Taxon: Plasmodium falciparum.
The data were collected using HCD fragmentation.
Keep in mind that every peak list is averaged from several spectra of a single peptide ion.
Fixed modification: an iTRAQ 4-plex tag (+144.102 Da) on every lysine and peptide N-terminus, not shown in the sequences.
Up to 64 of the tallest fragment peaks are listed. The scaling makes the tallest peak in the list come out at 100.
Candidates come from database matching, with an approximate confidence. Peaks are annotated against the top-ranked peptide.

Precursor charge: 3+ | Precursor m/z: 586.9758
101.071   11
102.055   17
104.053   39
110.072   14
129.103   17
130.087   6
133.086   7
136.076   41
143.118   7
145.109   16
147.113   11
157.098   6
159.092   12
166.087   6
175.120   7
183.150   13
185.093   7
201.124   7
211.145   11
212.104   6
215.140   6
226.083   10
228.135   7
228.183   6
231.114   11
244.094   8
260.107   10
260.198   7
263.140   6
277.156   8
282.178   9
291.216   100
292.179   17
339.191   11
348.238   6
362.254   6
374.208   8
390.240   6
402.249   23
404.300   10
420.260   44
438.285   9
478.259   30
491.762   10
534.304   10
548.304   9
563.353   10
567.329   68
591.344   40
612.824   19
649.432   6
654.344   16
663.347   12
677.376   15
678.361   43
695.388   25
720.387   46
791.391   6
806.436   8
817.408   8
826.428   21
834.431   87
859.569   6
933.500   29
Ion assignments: 291.22 = y1, 420.26 = y2, 567.33 = y3, 695.39 = y4, 826.43 = y5, 292.18 = b1, 478.26 = b2, 591.34 = b3, 720.39 = b4, 834.43 = b5, 933.50 = b6, 402.25 = y2-H2O, 677.38 = y4-H2O, 678.36 = y4-NH3, 339.19 = y4-H2O²⁺, 817.41 = b5-NH3, 563.35 = a3, 806.44 = a5, 226.08 = internal EN-H2O, 231.11 = internal VM, 244.09 = internal EN, 260.11 = internal MQ, 101.07 = imm Q, 102.06 = imm E, 104.05 = imm M, 159.09 = imm W, 145.11 = whole tag
Ranked matches:
* FWLENVMQFEK (firm, 99%)
PTMs: only the fixed ones
Monoisotopic mass: 1757.9054 Da
Cleavages seen: 10 of 10
Residues whose order the peaks leave open: none